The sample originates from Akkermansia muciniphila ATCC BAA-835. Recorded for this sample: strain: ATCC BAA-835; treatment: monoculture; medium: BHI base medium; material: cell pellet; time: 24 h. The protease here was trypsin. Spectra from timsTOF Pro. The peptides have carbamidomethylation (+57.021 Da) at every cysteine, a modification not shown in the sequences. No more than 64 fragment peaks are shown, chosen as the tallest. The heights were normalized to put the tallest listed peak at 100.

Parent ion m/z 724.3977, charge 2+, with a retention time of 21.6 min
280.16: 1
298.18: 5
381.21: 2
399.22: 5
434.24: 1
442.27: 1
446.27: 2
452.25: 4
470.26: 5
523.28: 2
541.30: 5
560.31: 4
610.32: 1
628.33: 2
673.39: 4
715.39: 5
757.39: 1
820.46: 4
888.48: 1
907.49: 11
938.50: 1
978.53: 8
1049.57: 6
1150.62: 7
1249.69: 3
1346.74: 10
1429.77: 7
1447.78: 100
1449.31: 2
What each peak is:
446.27	y4
560.31	y5
673.39	y6
820.46	y7
907.49	y8
978.53	y9
1049.57	y10
1150.62	y11
1249.69	y12
1346.74	y13
298.18	b3
399.22	b4
470.26	b5
541.30	b6
628.33	b7
888.48	b9
280.16	b3-H2O
381.21	b4-H2O
452.25	b5-H2O
523.28	b6-H2O
610.32	b7-H2O
757.39	b8-H2O
442.27	a5
715.39	precursor-H2O^2+
1447.78	precursor
Peptide: TPVTAASFLNLASR (prob. 0.99)
Modified residues: none; Formula: C64H106N18O20; Theoretical neutral mass: 1446.7831 Da; Intensity explained: 95%; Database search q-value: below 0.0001; Protein match: Peptidyl-prolyl cis-trans isomerase (Amuc_1026, B2UQW7); Protein positions: 25-38; Precursor neutral mass: 1446.781 Da; Residues whose order the peaks leave open: L11-R14